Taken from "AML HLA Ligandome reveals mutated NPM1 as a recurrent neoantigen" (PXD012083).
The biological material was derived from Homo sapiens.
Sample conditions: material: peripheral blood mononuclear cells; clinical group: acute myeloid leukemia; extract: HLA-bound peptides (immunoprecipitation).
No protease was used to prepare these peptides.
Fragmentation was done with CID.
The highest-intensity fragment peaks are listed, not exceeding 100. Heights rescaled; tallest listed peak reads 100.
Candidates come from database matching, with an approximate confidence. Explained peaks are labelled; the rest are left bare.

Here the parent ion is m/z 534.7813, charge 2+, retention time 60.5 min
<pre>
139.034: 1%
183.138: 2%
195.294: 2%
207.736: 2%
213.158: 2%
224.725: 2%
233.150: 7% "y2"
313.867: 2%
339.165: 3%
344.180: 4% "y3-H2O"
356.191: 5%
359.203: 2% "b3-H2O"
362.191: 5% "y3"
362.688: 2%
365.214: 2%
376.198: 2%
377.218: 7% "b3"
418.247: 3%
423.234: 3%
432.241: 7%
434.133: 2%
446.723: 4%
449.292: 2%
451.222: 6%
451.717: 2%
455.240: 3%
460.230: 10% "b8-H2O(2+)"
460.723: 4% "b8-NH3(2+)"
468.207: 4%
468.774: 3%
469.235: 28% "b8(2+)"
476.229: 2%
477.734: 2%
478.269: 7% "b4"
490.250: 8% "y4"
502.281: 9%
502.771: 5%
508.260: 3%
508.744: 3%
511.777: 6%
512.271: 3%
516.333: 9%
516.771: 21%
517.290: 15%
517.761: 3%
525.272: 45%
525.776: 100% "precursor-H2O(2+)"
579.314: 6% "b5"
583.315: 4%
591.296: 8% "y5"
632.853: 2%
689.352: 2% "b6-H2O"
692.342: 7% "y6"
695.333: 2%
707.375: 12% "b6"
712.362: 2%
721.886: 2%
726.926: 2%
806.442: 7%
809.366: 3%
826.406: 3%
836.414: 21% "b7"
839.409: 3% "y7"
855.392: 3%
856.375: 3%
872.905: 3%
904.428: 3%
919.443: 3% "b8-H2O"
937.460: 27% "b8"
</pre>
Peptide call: KTFTTQETI
Conf.: very high
Mods: none; Theoretical neutral mass: 1067.5499 Da; Mass error: -1.7 ppm; Matched intensity: 55%; Bond coverage: 7 of 8; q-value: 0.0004; Organism: Homo sapiens; Observed mass: 1067.548 Da; Stretches of unproven order: K1-T2